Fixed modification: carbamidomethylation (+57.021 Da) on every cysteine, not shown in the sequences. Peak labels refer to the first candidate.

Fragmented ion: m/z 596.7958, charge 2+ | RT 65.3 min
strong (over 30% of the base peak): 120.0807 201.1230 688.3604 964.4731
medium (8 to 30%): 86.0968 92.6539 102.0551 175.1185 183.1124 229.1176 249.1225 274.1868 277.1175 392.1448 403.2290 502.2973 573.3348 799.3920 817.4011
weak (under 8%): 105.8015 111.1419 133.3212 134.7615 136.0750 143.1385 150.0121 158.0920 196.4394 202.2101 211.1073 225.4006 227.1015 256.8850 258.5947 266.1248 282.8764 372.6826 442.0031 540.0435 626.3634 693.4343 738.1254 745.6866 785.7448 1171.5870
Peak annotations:
- 102.0551: a1
- 120.0807: Imm-F
- 158.0920: y1-NH3
- 175.1185: y1
- 201.1230: a2
- 211.1073: b2-H2O
- 229.1176: b2
- 249.1225: int. FE-CO
- 274.1868: y2
- 277.1175: int. FE
- 392.1448: int. FED
- 403.2290: y3
- 502.2973: y4
- 573.3348: y5
- 688.3604: y6
- 799.3920: y7-H2O
- 817.4011: y7
- 964.4731: y8
Candidate peptides:
- EVFEDAVEVR | firm
Monoisotopic mass: 1191.5772 Da | Mass error: -0.1 ppm | Share of listed intensity explained: 72% | Protein's organism: Sparus aurata | Neutral mass: 1191.577 Da

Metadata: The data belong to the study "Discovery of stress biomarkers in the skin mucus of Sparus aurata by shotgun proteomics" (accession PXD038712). The sample comes from Sparus aurata. Sample details: material: skin mucus; treatment: hypoxia. Peptides were generated by digestion with trypsin. Data acquired on Q Exactive.